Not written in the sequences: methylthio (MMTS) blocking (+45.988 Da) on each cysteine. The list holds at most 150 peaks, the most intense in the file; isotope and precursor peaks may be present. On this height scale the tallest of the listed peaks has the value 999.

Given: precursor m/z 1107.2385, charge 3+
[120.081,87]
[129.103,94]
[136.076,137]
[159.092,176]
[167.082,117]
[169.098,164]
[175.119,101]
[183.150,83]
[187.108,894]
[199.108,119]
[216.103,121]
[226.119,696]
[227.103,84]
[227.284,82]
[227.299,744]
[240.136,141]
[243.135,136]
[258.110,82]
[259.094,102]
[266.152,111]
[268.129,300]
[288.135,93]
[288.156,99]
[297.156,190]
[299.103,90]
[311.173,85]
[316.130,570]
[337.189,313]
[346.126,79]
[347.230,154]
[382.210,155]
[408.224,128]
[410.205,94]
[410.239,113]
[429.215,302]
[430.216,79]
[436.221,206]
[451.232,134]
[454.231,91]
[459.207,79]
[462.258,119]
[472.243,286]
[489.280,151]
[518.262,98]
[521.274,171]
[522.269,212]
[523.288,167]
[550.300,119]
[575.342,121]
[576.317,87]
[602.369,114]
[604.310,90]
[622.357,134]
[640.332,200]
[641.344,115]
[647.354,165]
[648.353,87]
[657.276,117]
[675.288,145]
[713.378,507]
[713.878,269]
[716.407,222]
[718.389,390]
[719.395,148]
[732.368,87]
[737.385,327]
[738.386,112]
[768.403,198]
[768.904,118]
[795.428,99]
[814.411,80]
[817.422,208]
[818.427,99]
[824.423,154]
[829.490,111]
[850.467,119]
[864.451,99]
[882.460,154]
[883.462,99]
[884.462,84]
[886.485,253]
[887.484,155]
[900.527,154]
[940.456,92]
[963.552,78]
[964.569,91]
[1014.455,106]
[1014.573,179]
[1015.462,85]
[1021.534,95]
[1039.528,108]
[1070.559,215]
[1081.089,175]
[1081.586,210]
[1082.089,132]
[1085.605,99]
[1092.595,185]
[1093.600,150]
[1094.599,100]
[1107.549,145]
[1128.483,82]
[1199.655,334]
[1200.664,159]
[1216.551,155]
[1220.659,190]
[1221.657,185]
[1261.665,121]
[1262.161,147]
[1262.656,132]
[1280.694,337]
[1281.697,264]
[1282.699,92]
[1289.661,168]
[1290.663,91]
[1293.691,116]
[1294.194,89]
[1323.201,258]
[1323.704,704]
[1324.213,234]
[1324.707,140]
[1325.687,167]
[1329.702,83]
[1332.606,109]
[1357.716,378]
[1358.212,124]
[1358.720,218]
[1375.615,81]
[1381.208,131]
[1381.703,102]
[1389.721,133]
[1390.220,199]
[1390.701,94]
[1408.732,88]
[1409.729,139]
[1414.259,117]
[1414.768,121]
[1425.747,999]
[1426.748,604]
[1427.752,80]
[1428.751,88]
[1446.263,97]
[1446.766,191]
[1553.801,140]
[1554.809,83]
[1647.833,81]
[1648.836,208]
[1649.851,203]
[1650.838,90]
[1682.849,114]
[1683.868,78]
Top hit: WELLQQM[Oxidation]N[Deamidated]VGTRPINLEPIFQGYIDSLK [85%]; alternatively WELLQQ[Deamidated]M[Oxidation]NVGTRPINLEPIFQGYIDSLK [5%]
The site of the modification is ambiguous.
Mods: oxidation on M7 and deamidation on N8; Elemental formula: C151H235N37O45S; Monoisotopic mass: 3318.6959 Da; Precursor error: -0.7 ppm; Matched intensity: 24%; Cleavages seen: 13 of 27; From protein: Keratin, type II cytoskeletal 2 epidermal (KRT2, P35908); Location: 210-237; Measured neutral mass: 3318.694 Da; Residues whose order the peaks leave open: W1-E2, M7-V9, G10-L16, P18-I19, F20-Q21, G22-Y23, S26-K28
Matched peaks for the leading candidate:
b2 316.13
y24-CH4SO^2+ 1357.72
y11 1280.69
b3 429.22
y11 M+1 1281.70
y24-CH4SO^2+ M+2 1358.72
y9 1070.56
y19^2+ M+1 1081.59
y24^2+ M+1 1390.22
y25^2+ M+1 1446.77
W immonium 159.09
y19^2+ 1081.09
y23^2+ 1325.69
y3 347.23
y22^2+ M+1 1262.16
y12 1409.73
Y immonium 136.08
y24^2+ 1389.72
y22^2+ M+2 1262.66
y19^2+ M+2 1082.09
y24-NH3^2+ 1381.21
y24-CH4SO^2+ M+1 1358.21
y22^2+ 1261.67
y5 575.34
y25-CH4SO^2+ M+1 1414.77
y4 462.26
y25-CH4SO^2+ 1414.26
y23-CH4SO^2+ 1293.69
y24-NH3^2+ M+1 1381.70
y7 795.43
y25^2+ 1446.26
y1-H2O 129.10
a2 288.14
y11 M+2 1282.70
y23-CH4SO^2+ M+1 1294.19
F immonium 120.08
b3 M+1 430.22

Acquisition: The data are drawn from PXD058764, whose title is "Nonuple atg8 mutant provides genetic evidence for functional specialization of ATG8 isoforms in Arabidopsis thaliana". In terms of species, the sample is from Arabidopsis thaliana. Sample details: strain: Col-0; material: seedlings, 7-day-old; extract: streptavidin pull-down of biotinylated proteins, on-bead trypsin digest. Digestion: trypsin. Tandem mass spectra were obtained on Orbitrap Exploris 480 by means of HCD fragmentation.